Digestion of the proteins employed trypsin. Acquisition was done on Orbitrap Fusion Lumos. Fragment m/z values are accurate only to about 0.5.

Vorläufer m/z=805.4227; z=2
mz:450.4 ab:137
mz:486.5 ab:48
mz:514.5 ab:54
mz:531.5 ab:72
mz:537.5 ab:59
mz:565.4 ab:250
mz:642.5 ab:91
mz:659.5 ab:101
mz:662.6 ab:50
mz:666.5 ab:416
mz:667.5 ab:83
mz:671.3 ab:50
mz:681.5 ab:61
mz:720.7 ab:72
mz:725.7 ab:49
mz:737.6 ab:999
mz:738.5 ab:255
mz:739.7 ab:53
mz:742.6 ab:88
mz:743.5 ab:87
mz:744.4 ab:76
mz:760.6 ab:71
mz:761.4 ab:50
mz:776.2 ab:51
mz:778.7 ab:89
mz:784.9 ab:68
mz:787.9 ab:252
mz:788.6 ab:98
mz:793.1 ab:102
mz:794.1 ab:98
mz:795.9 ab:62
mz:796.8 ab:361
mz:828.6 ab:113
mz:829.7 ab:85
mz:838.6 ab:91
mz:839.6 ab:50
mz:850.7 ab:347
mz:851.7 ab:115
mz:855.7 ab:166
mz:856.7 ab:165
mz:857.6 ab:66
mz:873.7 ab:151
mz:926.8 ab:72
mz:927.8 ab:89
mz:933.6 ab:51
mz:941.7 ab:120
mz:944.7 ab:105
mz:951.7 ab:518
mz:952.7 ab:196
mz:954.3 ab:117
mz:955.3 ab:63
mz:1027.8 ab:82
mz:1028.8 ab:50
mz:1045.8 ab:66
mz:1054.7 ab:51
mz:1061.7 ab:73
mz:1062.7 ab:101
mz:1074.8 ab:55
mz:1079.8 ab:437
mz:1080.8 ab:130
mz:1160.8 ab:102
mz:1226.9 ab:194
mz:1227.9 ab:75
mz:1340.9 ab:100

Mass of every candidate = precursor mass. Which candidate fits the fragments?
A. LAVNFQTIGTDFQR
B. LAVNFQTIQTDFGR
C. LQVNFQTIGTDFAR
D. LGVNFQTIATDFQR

(D)
Ion types: b and y; matched: 6 for A, 0 for B, 2 for C and 18 for D.

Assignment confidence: confident
Explained peaks: {"y3": 450.4, "y4": 565.4, "y5": 666.5, "y6": 737.6, "y7": 850.7, "y8": 951.7, "y9": 1079.8, "y10": 1226.9, "y11": 1340.9, "y11++": 671.3, "y12++": 720.7, "b5": 531.5, "b6": 659.5, "b7": 760.6, "b8": 873.7, "b9": 944.7, "b10": 1045.8, "b11": 1160.8, "y8-H2O": 933.6, "y9-H2O": 1061.7, "y9-NH3": 1062.7, "b5-NH3": 514.5, "b6-NH3": 642.5, "b7-H2O": 742.6, "b8-H2O": 855.7, "b9-H2O": 926.8, "b9-NH3": 927.8, "b10-H2O": 1027.8, "parent-H2O++": 796.8, "y5 isotope": 667.5, "y6 isotope": 738.5, "y7 isotope": 851.7, "y8 isotope": 952.7, "y9 isotope": 1080.8, "y10 isotope": 1227.9}